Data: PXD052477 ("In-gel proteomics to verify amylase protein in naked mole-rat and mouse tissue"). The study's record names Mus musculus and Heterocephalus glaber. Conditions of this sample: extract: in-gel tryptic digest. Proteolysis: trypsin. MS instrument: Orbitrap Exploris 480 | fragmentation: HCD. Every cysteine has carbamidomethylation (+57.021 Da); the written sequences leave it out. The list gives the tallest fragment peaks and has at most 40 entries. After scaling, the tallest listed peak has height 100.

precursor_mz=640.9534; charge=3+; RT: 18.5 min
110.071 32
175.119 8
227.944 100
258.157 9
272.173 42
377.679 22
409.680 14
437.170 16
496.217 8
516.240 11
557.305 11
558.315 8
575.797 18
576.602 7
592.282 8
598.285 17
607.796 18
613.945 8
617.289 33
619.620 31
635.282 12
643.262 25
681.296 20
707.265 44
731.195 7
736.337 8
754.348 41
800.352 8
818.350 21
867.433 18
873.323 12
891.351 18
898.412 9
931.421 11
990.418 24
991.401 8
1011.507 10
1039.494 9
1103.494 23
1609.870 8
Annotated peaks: y1 175.119 | y5 681.296 | y6 818.350 | y6(2+) 409.680 | y7 931.421 | y10(2+) 607.796 | b5 707.265 | b7 891.351 | b8 990.418 | b9 1103.494 | b13(2+) 800.352 | y2-CH4SO 258.157 | y4-CH4SO 516.240 | y5-CH4SO 617.289 | y6-CH4SO 754.348 | y6-CH4SO(2+) 377.679 | y7-CH4SO 867.433 | y10-CH4SO(2+) 575.797 | b5-CH4SO 643.262 | b7-H2O 873.323 | b7-H2O(2+) 437.170 | parent-CH4SO(3+) 619.620 | parent-NH3(3+) 635.282 | immonium H 110.071
Call: M(ox)CRQDPSVLHTEEM(ox)R
Certainty: 0.99
Next best: nothing close
PTMs: oxidation on M1 and oxidation on M14
Molecular formula: C75H125N25O28S3
Monoisotopic mass: 1919.8288 Da
Error: +5.0 ppm
Share of listed intensity explained: 65%
Backbone bonds with an ion: 7 of 14
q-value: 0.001
Precursor neutral mass: 1919.838 Da